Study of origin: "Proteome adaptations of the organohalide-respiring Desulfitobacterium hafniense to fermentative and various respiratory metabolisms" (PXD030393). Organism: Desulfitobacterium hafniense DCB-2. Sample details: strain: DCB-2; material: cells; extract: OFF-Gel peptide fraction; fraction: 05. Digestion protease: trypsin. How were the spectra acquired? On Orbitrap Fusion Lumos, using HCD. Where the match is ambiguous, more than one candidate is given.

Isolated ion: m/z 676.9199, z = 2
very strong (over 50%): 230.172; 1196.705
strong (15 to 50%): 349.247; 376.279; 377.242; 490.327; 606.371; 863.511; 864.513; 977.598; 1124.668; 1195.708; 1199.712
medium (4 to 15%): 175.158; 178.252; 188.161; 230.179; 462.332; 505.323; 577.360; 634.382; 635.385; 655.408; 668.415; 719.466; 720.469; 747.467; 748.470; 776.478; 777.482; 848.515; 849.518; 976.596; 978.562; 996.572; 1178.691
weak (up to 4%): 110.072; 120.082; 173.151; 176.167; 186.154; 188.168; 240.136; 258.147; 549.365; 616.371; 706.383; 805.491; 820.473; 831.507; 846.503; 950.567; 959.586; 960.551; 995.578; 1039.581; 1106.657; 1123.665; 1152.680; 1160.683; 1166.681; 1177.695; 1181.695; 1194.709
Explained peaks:
376.279  y1
505.323  y2
606.371  y3
776.478  y5
863.511  y6
976.596  y7
377.242  b1
490.327  b2
577.360  b3
634.382  b4
747.467  b5
848.515  b6
616.371  b4-18
349.247  a1
462.332  a2
549.365  a3
240.136  int(LSG-18)
258.147  int(LSG)
120.082  imm. F
230.172  whole tag
Candidates:
#1 [TMT6plex]-FLSGLTEK[TMT6plex] - almost certain
Matched intensity: 45%
Cleavages seen: 7 of 7
Source protein: 4Fe-4S ferredoxin-type domain-containing protein (Dhaf_3083, B8G045)
Protein's organism: Desulfitobacterium hafniense
Precursor neutral mass: 1351.825 Da
Specificity: one end was not made by the enzyme